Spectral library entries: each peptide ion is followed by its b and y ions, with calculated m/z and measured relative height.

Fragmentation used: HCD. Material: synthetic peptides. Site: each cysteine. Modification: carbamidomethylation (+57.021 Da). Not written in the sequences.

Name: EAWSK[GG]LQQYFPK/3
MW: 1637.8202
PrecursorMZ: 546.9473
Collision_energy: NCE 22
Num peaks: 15
147.1128 18 y1
201.0870 17 b2
244.1656 48 y2
341.6816 9 y5++
387.1663 9 b3
391.2340 19 y3
405.7109 34 y6++
462.2529 29 y7++
554.2973 54 y4
583.3218 30 y8++
626.8379 72 y9++
682.3559 100 y5
719.8775 80 y10++
755.3961 14 y11++
810.4145 52 y6

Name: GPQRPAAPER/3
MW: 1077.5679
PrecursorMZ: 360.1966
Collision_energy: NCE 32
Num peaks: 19
155.0815 10 b2
175.1190 40 y1
201.1108 15 y3++
220.1242 5 b4++
268.6506 3 b5++
283.1401 1 b3
304.1616 12 y2
320.6743 8 y6++
339.6877 1 b7++
398.7249 20 y7++
401.2143 49 y3
439.2412 8 b4
462.7541 100 y8++
472.2514 15 y4
511.2805 9 y9++
543.2885 11 y5
607.3311 5 b6
640.3413 43 y6
678.3682 2 b7

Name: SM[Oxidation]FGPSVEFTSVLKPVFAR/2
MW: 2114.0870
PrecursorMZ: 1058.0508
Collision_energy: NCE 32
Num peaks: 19
175.1190 14 y1
235.0747 27 b2
382.1431 7 b3
393.2245 12 y3
439.1646 8 b4
589.3456 100 y5
717.4406 27 y6
830.5247 35 y7
838.9722 33 y15++
867.4828 18 y16++
929.5931 14 y8
941.0171 22 y17++
1016.6251 31 y9
1117.6729 42 y10
1264.7412 48 y11
1393.7838 81 y12
1492.8522 12 y13
1579.8843 13 y14
1676.9370 25 y15

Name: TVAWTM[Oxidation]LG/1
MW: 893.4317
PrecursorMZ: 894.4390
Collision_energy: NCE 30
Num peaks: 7
201.1234 64 b2
272.1605 100 b3
336.1588 85 y3
437.2065 87 y4
458.2398 18 b4
559.2875 30 b5
623.2858 27 y5

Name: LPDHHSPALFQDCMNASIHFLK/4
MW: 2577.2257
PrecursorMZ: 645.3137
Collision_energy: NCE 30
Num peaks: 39
147.1128 39 y1
211.1441 8 b2
260.1969 25 y2
326.1711 5 b3
344.1641 19 b6++
407.2653 35 y3
408.2423 5 y7++
428.2090 100 b8++
453.5544 4 b12+++
465.2638 7 y8++
484.7511 70 b9++
530.7841 6 y9++
544.3242 63 y4
558.2853 51 b10++
600.2889 16 b5
610.7994 16 y10++
622.3146 39 b11++
631.3113 8 y16+++
657.4083 29 y5
668.3129 49 y11++
679.8280 66 b12++
687.3209 38 b6
732.3421 21 y12++
744.4403 85 y6
759.8433 42 b13++
805.8763 34 y13++
815.4774 60 y7
822.3878 28 y21+++
825.3636 6 b14++
855.4108 58 b8
862.4184 21 y14++
882.3851 7 b15++
929.5203 83 y8
946.4633 19 y16++
968.4948 49 b9
1060.5608 34 y9
1115.5632 18 b10
1220.5914 15 y10
1335.6184 15 y11

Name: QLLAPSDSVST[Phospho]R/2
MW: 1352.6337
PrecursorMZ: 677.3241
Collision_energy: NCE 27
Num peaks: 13
175.1190 15 y1
242.1499 26 b2
355.2340 32 b3
426.2711 19 b4
443.1650 2 y3
464.6922 30 y8++
500.2108 8 y9++
556.7528 2 y10++
629.2654 6 y5
744.2924 2 y6
928.3772 100 y8
999.4143 29 y9
1112.4983 25 y10

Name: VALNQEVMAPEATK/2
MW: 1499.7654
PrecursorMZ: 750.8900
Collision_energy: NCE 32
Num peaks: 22
147.1128 8 y1
171.1128 36 b2
248.1605 10 y2
284.1969 12 b3
319.1976 16 y3
398.2398 9 b4
448.2402 4 y4
526.2984 5 b5
545.2930 100 y5
552.2737 2 y10++
609.2952 2 y11++
616.3301 48 y6
655.3409 6 b6
747.3705 60 y7
754.4094 2 b7
846.4390 49 y8
956.4870 1 b9
975.4816 39 y9
1103.5402 15 y10
1217.5830 18 y11
1330.6671 4 y12
1401.7042 1 y13

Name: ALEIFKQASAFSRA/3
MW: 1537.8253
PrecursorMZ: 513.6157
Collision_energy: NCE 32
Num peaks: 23
185.1284 90 b2
240.6319 7 y4++
246.1561 2 y2
314.1711 29 b3
333.1881 27 y3
419.2143 2 y8++
427.2551 7 b4
480.2565 68 y4
483.2618 48 y9++
551.2936 54 y5
556.7960 53 y10++
574.3235 4 b5
613.3380 31 y11++
638.3256 73 y6
677.8593 100 y12++
702.4185 2 b6
709.3628 75 y7
734.4014 6 y13++
830.4771 6 b7
837.4213 97 y8
901.5142 5 b8
965.5163 22 y9
1112.5847 13 y10